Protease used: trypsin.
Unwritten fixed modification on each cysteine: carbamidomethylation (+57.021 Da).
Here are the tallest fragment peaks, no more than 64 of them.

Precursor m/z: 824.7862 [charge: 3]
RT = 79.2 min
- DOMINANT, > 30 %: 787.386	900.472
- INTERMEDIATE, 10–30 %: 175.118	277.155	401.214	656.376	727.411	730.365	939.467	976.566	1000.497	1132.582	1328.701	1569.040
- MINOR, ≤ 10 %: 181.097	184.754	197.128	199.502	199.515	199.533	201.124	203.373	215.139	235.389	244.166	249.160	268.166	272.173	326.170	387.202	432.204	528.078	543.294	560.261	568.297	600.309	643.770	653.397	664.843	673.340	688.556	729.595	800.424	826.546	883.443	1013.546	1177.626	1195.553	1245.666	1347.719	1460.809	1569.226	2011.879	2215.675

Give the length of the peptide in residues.
Length: 21 residues.

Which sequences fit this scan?
IYIPRETCVITLLLGGIQCPR [confident]

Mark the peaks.
175.118 y1
197.128 int. IT-18
215.139 int. IT
249.160 a2
272.173 y2
277.155 b2
387.202 int. RET
432.204 y3
560.261 y4
673.340 y5
730.365 y6
787.386 y7
883.443 y8-17
900.472 y8
1013.546 y9
1132.582 b9
1245.666 b10
1328.701 b11-18

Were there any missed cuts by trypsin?
Number missed: 1, directly after R5.

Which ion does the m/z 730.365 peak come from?
m/z 730.365 is due to y6, that is, the last 6 residues (GIQCPR), charge 1+.

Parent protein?
Staphylococcal nuclease domain-containing protein (A0A5K4F452), residues 555 to 575.

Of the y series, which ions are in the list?
y1, y2, y3, y4, y5, y6, y7, y8 and y9.